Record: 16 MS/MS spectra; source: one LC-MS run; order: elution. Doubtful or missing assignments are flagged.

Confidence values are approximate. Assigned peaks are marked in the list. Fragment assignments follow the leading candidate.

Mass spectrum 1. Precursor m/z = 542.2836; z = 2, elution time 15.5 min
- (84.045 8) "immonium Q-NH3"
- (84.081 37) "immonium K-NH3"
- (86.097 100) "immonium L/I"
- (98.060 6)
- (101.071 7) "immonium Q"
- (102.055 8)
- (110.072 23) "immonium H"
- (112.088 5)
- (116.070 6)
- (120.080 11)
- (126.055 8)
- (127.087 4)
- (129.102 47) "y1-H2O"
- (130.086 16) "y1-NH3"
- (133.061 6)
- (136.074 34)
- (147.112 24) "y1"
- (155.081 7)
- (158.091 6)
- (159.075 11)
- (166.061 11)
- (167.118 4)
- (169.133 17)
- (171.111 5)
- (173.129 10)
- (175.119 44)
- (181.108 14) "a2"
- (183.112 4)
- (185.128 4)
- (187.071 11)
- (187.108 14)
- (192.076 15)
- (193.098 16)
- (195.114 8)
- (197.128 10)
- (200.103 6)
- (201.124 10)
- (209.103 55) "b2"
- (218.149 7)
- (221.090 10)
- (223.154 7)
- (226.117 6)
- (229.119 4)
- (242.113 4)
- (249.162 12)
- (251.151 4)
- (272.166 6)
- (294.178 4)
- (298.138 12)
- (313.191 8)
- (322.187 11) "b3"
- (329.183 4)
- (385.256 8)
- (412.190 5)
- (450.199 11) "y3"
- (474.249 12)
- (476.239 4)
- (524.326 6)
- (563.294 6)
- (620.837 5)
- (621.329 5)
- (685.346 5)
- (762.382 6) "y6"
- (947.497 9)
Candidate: AHIAQLC(+57.02)E(+14.02)K
Estimated probability: 90%

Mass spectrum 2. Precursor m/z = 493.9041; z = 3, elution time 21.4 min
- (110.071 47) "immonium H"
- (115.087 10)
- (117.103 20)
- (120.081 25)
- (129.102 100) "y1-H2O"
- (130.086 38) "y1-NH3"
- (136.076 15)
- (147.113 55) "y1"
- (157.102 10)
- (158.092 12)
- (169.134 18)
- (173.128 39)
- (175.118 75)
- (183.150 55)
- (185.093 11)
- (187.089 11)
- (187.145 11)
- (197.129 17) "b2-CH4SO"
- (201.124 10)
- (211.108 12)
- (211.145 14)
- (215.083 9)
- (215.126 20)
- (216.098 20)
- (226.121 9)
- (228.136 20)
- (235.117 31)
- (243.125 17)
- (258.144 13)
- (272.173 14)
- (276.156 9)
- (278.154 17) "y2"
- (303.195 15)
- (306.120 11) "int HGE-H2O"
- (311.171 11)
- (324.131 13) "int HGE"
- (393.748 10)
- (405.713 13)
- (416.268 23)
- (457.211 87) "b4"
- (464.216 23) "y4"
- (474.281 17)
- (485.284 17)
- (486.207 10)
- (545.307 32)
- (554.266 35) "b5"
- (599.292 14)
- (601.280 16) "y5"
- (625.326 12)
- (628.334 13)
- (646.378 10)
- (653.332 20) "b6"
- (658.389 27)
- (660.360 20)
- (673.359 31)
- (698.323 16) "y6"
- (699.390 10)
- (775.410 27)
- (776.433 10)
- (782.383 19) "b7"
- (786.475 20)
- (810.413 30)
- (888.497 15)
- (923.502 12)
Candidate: M(+15.99)IVD(-18.01)PVEPHGEMK
Estimated probability: 80%
Next best: M(+15.99)IVDPVE(-18.01)PHGEMK (confidence 5%)
The fragments leave the site open.

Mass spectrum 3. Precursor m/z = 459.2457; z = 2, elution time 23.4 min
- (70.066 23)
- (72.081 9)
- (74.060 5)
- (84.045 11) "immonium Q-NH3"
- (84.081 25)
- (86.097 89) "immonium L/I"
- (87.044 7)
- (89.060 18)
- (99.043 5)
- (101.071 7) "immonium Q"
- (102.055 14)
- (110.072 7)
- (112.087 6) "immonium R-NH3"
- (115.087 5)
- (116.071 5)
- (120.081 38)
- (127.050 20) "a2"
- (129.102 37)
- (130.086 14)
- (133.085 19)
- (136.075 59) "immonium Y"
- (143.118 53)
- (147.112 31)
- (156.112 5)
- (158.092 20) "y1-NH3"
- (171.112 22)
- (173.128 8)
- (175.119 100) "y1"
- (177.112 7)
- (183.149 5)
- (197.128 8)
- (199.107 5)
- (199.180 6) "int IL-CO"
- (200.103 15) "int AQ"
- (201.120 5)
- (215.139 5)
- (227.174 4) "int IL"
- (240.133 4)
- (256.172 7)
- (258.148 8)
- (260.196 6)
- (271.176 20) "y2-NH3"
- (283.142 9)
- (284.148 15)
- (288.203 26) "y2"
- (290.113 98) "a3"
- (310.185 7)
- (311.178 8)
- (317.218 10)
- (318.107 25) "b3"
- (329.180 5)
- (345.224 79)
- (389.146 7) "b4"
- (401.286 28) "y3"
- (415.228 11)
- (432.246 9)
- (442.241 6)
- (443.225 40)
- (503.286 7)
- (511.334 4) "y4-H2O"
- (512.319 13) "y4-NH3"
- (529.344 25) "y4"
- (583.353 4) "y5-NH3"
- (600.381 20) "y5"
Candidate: D(-18.01)GYAQILR
Estimated probability: 85%

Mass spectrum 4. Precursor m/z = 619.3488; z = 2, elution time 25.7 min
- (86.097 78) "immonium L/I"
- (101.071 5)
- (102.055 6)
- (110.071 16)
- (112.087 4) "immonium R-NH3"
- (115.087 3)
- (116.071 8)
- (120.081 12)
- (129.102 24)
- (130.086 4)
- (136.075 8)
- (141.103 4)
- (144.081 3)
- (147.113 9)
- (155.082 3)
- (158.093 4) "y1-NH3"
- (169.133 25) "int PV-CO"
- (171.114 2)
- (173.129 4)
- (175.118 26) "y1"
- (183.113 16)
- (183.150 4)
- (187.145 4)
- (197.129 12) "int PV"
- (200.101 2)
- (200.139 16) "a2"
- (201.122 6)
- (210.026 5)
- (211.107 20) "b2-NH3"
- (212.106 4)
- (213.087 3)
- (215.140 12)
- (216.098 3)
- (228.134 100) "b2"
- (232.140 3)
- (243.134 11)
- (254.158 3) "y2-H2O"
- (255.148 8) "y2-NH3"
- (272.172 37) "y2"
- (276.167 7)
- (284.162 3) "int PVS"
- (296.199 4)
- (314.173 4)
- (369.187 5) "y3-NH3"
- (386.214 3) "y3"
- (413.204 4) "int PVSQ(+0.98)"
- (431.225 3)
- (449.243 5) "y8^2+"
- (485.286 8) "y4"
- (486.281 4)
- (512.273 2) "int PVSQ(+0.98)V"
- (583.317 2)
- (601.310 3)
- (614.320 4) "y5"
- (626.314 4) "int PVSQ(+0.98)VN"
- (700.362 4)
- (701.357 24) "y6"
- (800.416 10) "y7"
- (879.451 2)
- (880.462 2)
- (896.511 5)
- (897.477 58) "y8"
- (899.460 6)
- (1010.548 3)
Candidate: LNIPVSQ(+0.98)VNPR
Estimated probability: 98%

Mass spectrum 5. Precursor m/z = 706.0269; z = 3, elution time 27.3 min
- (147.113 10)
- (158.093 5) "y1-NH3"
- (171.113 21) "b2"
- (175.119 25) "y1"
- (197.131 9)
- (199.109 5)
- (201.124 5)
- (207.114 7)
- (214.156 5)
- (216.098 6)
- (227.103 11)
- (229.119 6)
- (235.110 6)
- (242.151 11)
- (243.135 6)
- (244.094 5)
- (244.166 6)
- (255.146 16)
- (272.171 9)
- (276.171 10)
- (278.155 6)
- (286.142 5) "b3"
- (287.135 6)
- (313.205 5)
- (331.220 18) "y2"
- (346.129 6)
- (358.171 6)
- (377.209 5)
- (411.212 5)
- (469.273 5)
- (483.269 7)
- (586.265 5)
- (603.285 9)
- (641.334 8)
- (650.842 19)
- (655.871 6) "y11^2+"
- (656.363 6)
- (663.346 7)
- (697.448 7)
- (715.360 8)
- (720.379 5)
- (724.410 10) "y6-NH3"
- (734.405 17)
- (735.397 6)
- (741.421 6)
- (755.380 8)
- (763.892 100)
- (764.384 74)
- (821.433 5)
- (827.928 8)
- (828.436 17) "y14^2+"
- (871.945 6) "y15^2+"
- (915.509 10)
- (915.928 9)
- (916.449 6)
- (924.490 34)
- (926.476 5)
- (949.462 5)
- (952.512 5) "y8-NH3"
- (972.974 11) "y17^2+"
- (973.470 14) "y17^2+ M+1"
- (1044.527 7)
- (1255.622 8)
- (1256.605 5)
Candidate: AVDSSSEEIEVEVPVVDRR isolated at M+1
Estimated probability: 90%

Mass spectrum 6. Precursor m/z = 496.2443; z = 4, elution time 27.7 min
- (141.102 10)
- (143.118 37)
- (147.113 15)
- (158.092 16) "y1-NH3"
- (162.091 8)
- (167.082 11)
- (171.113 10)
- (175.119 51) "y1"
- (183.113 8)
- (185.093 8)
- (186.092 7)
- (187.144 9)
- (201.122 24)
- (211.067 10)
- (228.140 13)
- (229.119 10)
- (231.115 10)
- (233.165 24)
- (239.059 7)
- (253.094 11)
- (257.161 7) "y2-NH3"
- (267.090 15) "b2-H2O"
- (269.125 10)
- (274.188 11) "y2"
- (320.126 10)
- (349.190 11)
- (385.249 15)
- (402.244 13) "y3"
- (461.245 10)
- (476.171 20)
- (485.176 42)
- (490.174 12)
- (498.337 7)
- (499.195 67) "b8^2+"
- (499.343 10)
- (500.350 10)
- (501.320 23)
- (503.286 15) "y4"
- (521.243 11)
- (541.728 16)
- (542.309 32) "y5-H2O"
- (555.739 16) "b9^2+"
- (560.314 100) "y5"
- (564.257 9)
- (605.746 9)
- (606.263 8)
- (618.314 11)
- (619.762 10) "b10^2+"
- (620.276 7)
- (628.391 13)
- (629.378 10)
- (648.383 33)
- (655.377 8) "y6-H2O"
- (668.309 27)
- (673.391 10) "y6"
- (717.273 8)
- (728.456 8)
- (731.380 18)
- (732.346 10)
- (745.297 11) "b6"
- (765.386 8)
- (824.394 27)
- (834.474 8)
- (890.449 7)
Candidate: M(+15.99)HT(-18.01)TFEHDIQALGTQVR
Estimated probability: 25%
Next best: M(+15.99)HTT(-18.01)FEHDIQALGTQVR (confidence 25%); M(+15.99)HTTFE(-18.01)HDIQALGTQVR (confidence 20%); M(+15.99)HTTFEHD(-18.01)IQALGTQVR (confidence 15%)
The fragments leave the site open.

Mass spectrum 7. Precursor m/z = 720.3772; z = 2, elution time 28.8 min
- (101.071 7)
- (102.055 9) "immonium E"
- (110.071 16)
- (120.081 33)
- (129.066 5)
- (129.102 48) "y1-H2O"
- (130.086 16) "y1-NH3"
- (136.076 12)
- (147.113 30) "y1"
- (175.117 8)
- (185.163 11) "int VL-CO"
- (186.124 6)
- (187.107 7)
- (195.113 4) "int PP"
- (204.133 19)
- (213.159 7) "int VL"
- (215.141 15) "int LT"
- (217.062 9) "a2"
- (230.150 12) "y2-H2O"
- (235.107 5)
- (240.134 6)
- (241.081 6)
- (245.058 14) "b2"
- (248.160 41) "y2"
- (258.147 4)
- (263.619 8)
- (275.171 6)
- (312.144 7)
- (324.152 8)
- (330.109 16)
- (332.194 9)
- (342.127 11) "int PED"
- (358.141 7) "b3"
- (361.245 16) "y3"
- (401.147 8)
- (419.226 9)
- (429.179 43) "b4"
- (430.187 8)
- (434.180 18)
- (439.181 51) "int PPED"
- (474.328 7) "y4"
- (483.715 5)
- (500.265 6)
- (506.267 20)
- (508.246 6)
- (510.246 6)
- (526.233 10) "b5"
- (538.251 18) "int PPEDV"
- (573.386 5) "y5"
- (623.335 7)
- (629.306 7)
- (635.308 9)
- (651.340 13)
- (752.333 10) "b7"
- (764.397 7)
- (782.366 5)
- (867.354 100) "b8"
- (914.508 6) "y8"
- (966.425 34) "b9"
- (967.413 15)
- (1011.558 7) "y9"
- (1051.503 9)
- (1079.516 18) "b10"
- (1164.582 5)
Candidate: M(+15.99)D(-18.01)LAPPEDVLLTK
Estimated probability: 90%

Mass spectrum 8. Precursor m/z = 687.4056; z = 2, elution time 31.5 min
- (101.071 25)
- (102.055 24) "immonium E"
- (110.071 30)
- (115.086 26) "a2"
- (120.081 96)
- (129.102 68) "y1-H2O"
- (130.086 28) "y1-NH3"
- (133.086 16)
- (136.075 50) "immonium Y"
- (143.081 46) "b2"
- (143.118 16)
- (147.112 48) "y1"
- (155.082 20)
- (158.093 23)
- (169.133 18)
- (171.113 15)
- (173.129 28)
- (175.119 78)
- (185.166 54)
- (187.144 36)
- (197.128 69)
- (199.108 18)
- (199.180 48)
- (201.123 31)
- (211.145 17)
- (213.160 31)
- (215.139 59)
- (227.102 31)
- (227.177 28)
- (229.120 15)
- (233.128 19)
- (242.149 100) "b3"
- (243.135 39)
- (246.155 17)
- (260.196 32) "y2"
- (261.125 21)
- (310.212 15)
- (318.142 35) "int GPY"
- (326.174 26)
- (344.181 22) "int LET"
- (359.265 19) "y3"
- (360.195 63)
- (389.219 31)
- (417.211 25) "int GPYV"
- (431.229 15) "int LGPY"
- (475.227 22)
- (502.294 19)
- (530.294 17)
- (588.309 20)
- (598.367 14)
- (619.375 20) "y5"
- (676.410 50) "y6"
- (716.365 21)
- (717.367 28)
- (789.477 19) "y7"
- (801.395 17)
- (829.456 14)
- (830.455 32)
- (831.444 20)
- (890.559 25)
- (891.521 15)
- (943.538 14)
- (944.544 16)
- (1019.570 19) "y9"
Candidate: AAVLETLGPYVLK
Estimated probability: 99%

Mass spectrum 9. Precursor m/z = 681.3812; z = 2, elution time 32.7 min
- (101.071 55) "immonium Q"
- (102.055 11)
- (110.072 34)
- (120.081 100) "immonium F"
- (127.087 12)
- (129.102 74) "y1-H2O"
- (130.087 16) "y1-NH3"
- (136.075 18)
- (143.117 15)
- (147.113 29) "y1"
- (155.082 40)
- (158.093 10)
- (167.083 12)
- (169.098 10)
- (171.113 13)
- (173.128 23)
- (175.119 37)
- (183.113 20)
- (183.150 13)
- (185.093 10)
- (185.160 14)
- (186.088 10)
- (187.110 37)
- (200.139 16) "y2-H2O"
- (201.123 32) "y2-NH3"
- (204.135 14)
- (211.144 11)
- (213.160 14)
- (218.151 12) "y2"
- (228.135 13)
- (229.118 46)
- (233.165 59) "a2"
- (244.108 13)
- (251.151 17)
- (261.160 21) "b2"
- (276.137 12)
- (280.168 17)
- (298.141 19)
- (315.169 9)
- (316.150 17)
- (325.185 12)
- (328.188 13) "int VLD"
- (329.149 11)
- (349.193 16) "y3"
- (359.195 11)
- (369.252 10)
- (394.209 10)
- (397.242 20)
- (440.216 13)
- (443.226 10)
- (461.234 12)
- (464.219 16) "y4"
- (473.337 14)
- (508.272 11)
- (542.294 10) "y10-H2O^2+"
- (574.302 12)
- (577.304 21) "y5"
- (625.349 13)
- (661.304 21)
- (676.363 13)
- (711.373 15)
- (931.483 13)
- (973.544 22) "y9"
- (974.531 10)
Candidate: LFQPSLVLDMAK
Estimated probability: 99%

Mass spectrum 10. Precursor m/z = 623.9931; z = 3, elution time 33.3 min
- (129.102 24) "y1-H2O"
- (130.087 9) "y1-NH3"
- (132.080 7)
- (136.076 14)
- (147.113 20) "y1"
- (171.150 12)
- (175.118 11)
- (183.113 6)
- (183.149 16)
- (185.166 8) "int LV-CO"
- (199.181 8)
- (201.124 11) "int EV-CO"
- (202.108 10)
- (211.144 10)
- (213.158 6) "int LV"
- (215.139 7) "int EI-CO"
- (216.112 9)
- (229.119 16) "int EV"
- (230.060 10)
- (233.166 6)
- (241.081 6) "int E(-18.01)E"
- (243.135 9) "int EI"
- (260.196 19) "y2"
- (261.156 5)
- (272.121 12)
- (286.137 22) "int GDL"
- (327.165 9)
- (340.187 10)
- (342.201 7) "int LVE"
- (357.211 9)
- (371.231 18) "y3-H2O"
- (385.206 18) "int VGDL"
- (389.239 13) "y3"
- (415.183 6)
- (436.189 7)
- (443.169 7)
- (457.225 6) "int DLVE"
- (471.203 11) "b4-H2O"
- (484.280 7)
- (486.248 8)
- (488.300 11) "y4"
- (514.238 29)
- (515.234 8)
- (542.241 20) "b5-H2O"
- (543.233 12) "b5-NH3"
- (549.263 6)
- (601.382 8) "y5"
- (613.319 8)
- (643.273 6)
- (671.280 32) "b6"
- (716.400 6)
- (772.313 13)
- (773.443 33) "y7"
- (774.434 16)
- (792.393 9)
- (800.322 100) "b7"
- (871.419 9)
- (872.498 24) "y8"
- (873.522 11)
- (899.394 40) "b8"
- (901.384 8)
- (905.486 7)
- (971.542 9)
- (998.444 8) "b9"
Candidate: M(+15.99)QVNAE(-18.01)EVVVGDLVEIK
Estimated probability: 45%
Next best: M(+15.99)QVNAEE(-18.01)VVVGDLVEIK (confidence 15%)
The fragments leave the site open.

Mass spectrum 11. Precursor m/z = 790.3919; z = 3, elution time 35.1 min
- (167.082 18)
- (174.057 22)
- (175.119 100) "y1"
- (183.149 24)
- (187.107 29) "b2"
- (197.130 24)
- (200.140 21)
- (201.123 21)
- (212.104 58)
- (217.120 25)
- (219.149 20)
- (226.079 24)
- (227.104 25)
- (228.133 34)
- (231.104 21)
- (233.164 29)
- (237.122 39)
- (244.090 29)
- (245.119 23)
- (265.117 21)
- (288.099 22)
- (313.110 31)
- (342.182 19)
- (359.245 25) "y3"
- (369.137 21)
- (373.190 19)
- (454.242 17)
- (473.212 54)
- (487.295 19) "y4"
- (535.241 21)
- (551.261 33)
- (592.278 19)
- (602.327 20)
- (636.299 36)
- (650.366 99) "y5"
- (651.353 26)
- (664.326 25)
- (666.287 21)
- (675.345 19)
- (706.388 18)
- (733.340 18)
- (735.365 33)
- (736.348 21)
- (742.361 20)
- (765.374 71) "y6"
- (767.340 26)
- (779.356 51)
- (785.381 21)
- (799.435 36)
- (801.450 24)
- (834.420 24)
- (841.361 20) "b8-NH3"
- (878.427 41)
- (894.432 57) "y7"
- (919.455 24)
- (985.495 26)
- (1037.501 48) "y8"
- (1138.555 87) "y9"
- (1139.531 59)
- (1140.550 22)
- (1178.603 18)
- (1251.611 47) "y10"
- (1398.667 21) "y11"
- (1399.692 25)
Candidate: SVNESLNNLFITE(+14.02)EDYQALR
Estimated probability: 90%

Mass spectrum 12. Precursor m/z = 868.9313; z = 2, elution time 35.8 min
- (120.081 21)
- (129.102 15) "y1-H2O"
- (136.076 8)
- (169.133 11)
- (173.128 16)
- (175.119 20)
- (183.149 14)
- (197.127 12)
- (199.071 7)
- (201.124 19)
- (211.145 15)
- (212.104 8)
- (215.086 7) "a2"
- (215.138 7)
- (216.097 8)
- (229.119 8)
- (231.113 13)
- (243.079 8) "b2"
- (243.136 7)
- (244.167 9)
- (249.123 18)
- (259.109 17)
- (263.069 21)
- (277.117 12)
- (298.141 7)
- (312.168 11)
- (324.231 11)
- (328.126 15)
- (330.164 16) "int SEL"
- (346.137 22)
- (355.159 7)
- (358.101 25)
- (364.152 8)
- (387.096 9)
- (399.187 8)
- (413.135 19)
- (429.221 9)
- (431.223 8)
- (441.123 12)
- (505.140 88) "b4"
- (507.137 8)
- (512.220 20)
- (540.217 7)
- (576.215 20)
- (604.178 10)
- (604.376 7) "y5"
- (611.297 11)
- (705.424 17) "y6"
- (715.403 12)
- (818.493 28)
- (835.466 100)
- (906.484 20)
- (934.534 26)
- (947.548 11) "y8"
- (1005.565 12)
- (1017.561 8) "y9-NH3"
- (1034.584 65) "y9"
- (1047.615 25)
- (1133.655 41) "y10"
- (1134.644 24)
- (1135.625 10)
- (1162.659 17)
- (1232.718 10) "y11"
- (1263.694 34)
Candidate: C(+39.99)VDM(+15.99)VVSELTSTIRK
Estimated probability: 75%

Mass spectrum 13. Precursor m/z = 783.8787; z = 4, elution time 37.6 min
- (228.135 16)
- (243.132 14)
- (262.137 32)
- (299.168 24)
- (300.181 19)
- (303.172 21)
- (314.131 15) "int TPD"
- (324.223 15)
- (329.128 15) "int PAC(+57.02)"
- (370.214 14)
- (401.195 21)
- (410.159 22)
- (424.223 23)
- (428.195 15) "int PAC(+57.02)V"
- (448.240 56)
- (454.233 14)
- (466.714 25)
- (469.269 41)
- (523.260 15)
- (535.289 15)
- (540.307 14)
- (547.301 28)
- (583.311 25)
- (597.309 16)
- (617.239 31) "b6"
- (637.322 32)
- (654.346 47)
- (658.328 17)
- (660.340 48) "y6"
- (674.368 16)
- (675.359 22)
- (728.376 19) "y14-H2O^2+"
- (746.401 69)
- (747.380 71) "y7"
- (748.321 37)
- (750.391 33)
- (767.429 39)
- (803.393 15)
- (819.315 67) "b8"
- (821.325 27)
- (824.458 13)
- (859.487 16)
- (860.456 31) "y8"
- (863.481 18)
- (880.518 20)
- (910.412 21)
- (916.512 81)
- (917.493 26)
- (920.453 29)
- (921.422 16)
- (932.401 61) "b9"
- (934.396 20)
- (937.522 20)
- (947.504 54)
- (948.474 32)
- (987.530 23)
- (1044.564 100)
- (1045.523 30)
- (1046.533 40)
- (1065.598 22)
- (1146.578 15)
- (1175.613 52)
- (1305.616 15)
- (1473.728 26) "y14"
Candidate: MGM(+15.99)E(-18.01)AVMALLEATPDTPAC(+57.02)VVSLSGNQSVR
Estimated probability: 25%
Next best: M(+15.99)GME(-18.01)AVMALLEATPDTPAC(+57.02)VVSLSGNQSVR (confidence 10%)
The fragments leave the site open.

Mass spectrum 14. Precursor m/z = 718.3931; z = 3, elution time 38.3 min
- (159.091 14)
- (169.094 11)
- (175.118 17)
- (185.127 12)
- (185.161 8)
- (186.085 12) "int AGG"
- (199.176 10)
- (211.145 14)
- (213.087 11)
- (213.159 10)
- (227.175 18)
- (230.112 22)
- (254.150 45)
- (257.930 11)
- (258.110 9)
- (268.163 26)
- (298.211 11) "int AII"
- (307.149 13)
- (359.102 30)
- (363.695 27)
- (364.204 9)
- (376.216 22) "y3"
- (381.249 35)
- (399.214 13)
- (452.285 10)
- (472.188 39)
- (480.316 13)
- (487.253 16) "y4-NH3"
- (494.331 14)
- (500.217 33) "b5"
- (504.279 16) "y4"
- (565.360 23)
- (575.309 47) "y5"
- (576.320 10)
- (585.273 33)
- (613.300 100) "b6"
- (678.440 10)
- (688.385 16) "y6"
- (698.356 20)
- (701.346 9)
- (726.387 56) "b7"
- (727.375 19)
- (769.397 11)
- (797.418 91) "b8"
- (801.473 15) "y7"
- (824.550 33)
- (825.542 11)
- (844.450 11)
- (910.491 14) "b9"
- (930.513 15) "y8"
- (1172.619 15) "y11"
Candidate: M(+15.99)AD(-18.01)AIILAIAGGQELLAQTQK
Estimated probability: 85%

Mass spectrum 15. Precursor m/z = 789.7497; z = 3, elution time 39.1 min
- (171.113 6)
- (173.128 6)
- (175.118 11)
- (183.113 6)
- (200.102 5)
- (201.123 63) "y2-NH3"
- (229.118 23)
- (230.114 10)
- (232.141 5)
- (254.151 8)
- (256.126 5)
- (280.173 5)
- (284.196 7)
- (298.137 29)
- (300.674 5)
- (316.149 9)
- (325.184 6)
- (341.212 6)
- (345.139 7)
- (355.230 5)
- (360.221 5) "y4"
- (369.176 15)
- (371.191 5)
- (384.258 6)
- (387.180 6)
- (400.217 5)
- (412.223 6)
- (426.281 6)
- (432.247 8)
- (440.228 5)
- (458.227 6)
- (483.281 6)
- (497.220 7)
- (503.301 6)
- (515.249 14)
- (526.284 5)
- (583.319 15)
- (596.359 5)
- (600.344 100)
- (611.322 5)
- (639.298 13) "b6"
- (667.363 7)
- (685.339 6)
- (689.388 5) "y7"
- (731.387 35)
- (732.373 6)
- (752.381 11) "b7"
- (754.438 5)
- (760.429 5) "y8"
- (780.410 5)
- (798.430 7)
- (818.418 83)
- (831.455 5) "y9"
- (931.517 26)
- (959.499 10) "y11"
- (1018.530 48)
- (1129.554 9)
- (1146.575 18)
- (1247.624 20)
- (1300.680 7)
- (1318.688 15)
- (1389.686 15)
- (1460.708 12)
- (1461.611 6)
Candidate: PEDPTVIAETELLGAAASIEAAAK
Estimated probability: 70%

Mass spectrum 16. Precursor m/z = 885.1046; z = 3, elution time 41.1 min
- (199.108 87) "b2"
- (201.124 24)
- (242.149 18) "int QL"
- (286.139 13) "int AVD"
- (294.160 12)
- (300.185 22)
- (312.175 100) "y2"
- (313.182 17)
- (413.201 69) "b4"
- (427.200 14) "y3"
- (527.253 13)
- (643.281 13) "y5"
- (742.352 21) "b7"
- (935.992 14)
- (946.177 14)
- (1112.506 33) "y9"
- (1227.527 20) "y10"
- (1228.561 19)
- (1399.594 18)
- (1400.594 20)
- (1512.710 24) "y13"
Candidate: (+26.02)-TAVDLESLASQLTADLQEVSEDHR
Estimated probability: 40%

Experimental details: Species: Mus musculus. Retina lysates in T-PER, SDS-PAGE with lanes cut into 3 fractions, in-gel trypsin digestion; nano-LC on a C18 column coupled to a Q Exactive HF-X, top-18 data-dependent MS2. Recorded for this sample: strain: C57BL/6J; material: retina; extract: global proteome (no glycan enrichment). Enzyme: trypsin. These are HCD spectra.